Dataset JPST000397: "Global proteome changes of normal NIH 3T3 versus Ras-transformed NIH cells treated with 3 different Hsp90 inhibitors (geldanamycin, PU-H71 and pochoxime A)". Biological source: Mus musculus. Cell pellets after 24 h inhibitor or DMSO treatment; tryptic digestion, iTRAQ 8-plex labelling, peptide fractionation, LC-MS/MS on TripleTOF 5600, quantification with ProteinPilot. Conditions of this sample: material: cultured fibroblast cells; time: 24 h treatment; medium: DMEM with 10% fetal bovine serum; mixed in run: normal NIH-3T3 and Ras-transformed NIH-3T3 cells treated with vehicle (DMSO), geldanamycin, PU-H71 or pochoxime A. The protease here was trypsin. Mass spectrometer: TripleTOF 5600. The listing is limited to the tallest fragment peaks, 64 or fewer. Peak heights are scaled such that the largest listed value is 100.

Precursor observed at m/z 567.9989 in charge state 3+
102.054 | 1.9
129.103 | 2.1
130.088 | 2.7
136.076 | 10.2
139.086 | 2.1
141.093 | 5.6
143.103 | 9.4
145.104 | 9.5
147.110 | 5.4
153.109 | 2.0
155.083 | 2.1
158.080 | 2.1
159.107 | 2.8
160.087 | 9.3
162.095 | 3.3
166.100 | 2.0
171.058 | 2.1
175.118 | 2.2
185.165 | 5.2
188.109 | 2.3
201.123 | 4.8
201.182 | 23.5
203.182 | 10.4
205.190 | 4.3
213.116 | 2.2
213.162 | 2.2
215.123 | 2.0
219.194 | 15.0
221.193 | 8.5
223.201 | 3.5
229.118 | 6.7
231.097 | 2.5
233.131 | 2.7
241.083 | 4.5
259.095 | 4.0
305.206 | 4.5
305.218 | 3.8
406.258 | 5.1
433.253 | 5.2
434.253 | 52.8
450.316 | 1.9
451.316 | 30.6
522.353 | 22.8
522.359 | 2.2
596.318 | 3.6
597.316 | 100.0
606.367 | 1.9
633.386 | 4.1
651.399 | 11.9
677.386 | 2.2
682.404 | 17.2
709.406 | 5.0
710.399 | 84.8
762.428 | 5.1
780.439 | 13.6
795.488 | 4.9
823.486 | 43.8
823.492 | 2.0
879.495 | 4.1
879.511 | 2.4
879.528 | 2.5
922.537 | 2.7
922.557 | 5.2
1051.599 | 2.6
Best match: [iTRAQ8plex]-EYILVEEAK[iTRAQ8plex] (prob. 0.99)
Elemental formula: C64[13C]14H128N16[15N]2O23
Calculated monoisotopic mass: 1700.9810 Da
Bond coverage: 8 of 8
Protein match: Prolyl 4-hydroxylase subunit alpha-2 (P4ha2, Q60716)
Residues: 48-56
Species: Mus musculus
Observed mass: 1700.975 Da
Residues the ladder does not order: none
Peaks accounted for: 102.054 [imm E], 136.076 [imm Y], 201.123 [internal-VE-28], 229.118 [internal-VE], 406.258 [a1], 434.253 [b1], 451.316 [y1], 522.353 [y2], 597.316 [b2], 633.386 [y3-18], 651.399 [y3], 682.404 [a3], 710.399 [b3], 762.428 [y4-18], 780.439 [y4], 795.488 [a4], 823.486 [b4], 879.511 [y5], 922.557 [b5], 1051.599 [b6]